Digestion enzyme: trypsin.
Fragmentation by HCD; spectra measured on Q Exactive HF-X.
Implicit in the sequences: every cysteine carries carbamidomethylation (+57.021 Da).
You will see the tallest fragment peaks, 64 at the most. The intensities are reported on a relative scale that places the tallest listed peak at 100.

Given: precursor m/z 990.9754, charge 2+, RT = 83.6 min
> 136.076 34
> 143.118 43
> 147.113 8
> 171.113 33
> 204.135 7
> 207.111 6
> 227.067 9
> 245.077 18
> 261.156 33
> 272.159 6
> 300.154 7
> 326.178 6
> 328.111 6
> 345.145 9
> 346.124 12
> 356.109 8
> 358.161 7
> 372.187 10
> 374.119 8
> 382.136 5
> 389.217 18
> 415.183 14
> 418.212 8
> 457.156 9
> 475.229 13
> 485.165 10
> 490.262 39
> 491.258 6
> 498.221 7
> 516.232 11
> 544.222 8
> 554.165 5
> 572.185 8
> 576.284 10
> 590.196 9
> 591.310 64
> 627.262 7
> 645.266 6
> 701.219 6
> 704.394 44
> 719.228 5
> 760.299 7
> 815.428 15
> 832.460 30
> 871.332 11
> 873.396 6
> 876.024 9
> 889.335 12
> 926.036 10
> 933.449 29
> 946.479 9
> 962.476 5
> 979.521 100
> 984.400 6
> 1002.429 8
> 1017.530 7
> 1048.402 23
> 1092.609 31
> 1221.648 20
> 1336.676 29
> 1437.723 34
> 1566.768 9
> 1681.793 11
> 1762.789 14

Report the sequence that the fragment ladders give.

The precursor has m/z 990.9754 and charge 2+, which gives a neutral mass of 1979.936 Da.

Stepping through the y ions from the C-terminus, beginning from water plus a proton (19.018):
y1 147.113: +128.095 = K
y2 204.135: +57.022 = G
y3 261.156: +57.021 = G
y4 389.217: +128.061 = Q
y5 490.262: +101.045 = T
y6 591.310: +101.048 = T
y7 704.394: +113.084 = L/I
y8 832.460: +128.066 = Q
y9 979.521: +147.061 = F
y10 1092.609: +113.088 = L/I
y11 1221.648: +129.039 = E
y12 1336.676: +115.028 = D
y13 1437.723: +101.047 = T
y14 1566.768: +129.045 = E
y15 1681.793: +115.025 = D
Remaining mass between the last y ion and MH+: 299.15 = a gap consistent with L/I + W

b ladder (N-terminus first), start = proton (1.007):
b2 171.113: +170.106 = a gap consistent with A + V, or G + L/I
b3 300.154: +129.041 = E
b4 415.183: +115.029 = D
b5 544.222: +129.039 = E
b7 760.299: +216.077 = a gap consistent with D + T, or E + S
b8 889.335: +129.036 = E
b9 1002.429: +113.094 = L/I

Result: {170.106}EDETDELFQLTTQGGK, incomplete where a mass is shown. L is written for L/I.

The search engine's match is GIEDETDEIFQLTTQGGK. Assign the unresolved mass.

GI weighs 170.106, for the gap of 170.106.
Total: 1979.932 Da calculated, 1979.936 Da from the precursor.

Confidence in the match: confident
Peak labels:
a2 143.118
y1 147.113
b2 171.113
y2 204.135
int(ED-H2O) 227.067
int(ED) 245.077
y3 261.156
a3 272.159
b3 300.154
int(DET) 346.124
int(EDE-H2O) 356.109
int(IED) 358.161
y4-NH3 372.187
int(EDE) 374.119
y4 389.217
b4 415.183
y5 490.262
a5 516.232
b5 544.222
y6 591.310
b6-H2O 627.262
y7 704.394
b7 760.299
y8-NH3 815.428
y8 832.460
b8-H2O 871.332
b8 889.335
y9 979.521
b9 1002.429
y10 1092.609
y11 1221.648
y12 1336.676
y13 1437.723
y14 1566.768
y15 1681.793